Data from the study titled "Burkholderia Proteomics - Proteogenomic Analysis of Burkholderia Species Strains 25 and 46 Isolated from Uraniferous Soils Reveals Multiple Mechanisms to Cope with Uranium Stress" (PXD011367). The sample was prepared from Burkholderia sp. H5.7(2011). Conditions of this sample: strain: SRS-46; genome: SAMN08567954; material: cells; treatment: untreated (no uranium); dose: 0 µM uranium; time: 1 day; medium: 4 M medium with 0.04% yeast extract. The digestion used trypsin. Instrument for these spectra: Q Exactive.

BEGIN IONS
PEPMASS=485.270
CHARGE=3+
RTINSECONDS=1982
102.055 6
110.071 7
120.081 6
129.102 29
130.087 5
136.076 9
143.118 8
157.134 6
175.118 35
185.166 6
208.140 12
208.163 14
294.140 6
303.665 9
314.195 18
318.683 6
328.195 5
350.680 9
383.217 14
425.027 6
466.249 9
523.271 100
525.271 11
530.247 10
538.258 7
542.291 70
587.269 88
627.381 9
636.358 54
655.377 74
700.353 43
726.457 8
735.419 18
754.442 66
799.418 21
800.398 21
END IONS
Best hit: KGVQEIVIGM[+15.9949]AHR (0.99)
Formula: C62H108N20O18S
Calculated monoisotopic mass: 1452.7871 Da
Precursor neutral mass: 1452.788 Da
Order not fixed by the main ion series: K1-E5, A11-H12
Peak identities: 102.055 (immonium E), 110.071 (immonium H), 175.118 (y1), 294.140 (y5^2+), 318.683 (y6-64^2+), 328.195 (b6^2+), 350.680 (y6^2+), 383.217 (y3), 466.249 (y4-64), 523.271 (y5-64), 530.247 (y4), 542.291 (b5), 587.269 (y5), 627.381 (a6), 636.358 (y6-64), 655.377 (b6), 700.353 (y6), 735.419 (y7-64), 754.442 (b7), 799.418 (y7)